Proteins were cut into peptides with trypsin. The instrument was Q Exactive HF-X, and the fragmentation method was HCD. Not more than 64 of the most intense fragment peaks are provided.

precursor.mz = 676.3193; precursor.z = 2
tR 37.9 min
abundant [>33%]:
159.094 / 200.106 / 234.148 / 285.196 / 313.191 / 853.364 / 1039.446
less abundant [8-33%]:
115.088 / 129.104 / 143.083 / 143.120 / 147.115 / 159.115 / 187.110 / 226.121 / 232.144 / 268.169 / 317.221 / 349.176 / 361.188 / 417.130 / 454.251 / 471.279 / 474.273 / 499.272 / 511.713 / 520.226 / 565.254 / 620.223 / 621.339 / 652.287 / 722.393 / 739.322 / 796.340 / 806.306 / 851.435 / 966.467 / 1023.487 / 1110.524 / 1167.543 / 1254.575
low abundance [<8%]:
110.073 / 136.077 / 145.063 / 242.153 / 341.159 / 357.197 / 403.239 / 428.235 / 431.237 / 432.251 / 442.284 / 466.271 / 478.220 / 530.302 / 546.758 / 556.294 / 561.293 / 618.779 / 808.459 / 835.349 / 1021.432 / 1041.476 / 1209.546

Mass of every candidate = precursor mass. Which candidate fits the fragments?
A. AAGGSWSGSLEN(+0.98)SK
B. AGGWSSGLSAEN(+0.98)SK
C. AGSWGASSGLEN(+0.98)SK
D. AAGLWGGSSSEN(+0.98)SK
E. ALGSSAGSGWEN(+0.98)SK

Choice D, AAGLWGGSSSEN(+0.98)SK. Matched b and y ions: 7 for A, 4 for B, 4 for C, 17 for D and 5 for E.

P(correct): 0.99
What each peak is: 147.115 y1, 234.148 y2, 349.176 y3, 478.220 y4, 565.254 y5, 652.287 y6, 739.322 y7, 796.340 y8, 853.364 y9, 1039.446 y10, 520.226 y10(2+), 1209.546 y12, 143.083 b2, 200.106 b3, 313.191 b4, 499.272 b5, 556.294 b6, 129.104 y1-H2O, 835.349 y9-H2O, 1021.432 y10-H2O, 511.713 y10-NH3(2+), 115.088 a2, 285.196 a4, 471.279 a5, 145.063 int GS, 242.153 int AGL, 357.197 int GLW, 428.235 int AGLW, 159.094 imm W